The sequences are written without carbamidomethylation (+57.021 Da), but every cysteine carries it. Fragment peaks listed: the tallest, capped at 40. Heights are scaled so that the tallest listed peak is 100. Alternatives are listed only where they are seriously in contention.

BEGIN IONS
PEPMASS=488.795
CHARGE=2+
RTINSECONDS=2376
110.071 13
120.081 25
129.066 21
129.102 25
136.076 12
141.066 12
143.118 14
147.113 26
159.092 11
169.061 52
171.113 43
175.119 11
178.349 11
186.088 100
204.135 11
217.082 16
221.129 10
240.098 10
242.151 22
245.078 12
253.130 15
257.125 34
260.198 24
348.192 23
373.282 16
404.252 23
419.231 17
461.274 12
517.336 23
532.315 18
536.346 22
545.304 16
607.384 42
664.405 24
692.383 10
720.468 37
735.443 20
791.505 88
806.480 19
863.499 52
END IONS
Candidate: LGAAFIGLSK
Confidence: almost certain, 99%
Chemical formula: C46H77N11O12 | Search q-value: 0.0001 | Observed mass: 975.575 Da | Order not fixed by the main ion series: G7-S9
Assigned peaks: 120.081 -> imm(F); 129.102 -> y(1)-H2O; 143.118 -> a(2); 147.113 -> y(1); 171.113 -> b(2); 242.151 -> b(3); 404.252 -> y(4); 517.336 -> y(5); 664.405 -> y(6); 735.443 -> y(7); 806.480 -> y(8); 863.499 -> y(9)
Probably mixed in: GQALAYLLK [z=2] - 186.088 -> b(2); 257.125 -> b(3); 260.198 -> y(2); 373.282 -> y(3); 536.346 -> y(4); 607.384 -> y(5); 720.468 -> y(6); 791.505 -> y(7)

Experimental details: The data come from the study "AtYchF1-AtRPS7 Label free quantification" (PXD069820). Sample from Arabidopsis thaliana. Experimental condition: material: whole seedlings; time: 11 days old. Enzymatic digestion was performed using trypsin. MS instrument: Orbitrap Fusion Lumos | fragmentation: HCD.